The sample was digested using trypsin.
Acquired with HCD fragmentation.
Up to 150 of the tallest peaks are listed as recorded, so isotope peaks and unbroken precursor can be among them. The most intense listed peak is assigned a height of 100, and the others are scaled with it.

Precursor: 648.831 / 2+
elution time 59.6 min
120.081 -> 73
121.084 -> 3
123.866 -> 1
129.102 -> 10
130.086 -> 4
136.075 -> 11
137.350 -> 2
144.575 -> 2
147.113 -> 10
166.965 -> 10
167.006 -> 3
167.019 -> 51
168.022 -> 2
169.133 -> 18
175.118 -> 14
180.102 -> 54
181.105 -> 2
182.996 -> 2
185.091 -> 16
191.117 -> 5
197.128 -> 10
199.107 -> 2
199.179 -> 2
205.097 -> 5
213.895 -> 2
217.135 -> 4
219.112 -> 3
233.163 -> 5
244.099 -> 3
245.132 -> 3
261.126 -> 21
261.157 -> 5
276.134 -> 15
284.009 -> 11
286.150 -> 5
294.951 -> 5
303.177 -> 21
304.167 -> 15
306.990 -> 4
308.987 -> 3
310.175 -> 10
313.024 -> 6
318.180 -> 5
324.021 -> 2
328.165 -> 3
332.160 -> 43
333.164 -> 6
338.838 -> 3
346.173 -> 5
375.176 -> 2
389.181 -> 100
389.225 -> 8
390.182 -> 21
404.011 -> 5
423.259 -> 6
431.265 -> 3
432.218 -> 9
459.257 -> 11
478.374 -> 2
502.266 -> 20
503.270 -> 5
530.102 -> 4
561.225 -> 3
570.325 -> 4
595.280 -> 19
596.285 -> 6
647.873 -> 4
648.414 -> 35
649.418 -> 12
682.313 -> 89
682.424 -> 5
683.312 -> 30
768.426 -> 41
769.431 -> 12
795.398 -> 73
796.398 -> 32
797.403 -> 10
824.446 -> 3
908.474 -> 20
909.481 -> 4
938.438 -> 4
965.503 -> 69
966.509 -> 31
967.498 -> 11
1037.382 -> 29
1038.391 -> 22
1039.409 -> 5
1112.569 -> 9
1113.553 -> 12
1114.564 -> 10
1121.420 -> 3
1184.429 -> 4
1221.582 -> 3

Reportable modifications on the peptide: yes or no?
Yes, report acetylation on the N-terminus.

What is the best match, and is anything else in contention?
(+42.01)-AAFGLLSYEQR [99%]

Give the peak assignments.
[(175.118, "y1"), (303.177, "y2"), (432.218, "y3"), (595.280, "y4"), (682.313, "y5"), (795.398, "y6"), (908.474, "y7"), (965.503, "y8"), (1112.569, "y9"), (185.091, "b2"), (332.160, "b3"), (389.181, "b4"), (502.266, "b5"), (286.150, "y2-NH3"), (304.167, "a3"), (191.117, "internal AF-CO"), (205.097, "internal FG"), (219.112, "internal AF"), (276.134, "internal AFG"), (318.180, "internal FGL"), (431.265, "internal FGLL"), (120.081, "imm(F)"), (136.075, "imm(Y)"), (121.084, "imm(F) isotope"), (333.164, "b3 isotope"), (390.182, "b4 isotope"), (503.270, "b5 isotope"), (596.285, "y4 isotope"), (683.312, "y5 isotope"), (796.398, "y6 isotope"), (797.403, "y6 2nd isotope"), (909.481, "y7 isotope"), (966.509, "y8 isotope")]

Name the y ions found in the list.
y1, y2, y3, y4, y5, y6, y7, y8 and y9.

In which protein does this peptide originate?
Mediator of RNA polymerase II transcription subunit 12-like protein (MED12L, Q86YW9), residues 2 to 12.